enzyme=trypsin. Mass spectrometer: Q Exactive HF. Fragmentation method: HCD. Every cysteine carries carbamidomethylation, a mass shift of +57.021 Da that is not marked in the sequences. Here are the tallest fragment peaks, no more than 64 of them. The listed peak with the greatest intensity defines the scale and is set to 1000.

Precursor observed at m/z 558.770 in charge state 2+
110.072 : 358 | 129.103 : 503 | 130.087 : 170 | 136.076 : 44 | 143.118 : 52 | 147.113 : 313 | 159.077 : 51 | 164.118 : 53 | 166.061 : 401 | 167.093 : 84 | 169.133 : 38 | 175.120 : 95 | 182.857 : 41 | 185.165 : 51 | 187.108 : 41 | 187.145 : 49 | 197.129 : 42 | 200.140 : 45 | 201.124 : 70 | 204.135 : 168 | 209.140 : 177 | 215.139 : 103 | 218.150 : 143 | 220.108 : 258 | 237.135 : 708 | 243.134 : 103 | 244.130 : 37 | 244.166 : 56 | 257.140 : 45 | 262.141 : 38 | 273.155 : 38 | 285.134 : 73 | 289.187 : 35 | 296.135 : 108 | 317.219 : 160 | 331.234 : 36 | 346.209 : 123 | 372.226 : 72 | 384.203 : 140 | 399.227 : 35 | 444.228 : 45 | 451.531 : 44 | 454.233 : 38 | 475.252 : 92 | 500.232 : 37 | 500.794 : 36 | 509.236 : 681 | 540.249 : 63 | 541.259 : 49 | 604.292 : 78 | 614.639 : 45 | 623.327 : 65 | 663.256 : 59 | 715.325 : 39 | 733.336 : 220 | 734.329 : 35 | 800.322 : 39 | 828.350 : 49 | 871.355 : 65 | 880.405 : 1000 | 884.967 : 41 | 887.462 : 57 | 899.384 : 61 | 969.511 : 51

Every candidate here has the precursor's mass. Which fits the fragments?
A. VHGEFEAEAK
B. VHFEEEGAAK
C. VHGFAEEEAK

(B)
Looking at matched b and y ions, we get 6 for A, 13 for B and 6 for C.

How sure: very high, 99%
Peak labels: 110.072 is Imm-H, 129.103 is y1-H2O, 130.087 is y1-NH3, 147.113 is y1, 200.140 is y2-H2O, 201.124 is y2-NH3, 209.140 is a2, 218.150 is y2, 237.135 is b2, 257.140 is internal HF-CO, 285.134 is internal HF, 289.187 is y3, 346.209 is y4, 384.203 is b3, 475.252 is y5, 500.232 is y9-H2O^2, 509.236 is y9^2, 604.292 is y6, 715.325 is y7-H2O, 733.336 is y7, 828.350 is b7, 880.405 is y8, 899.384 is b8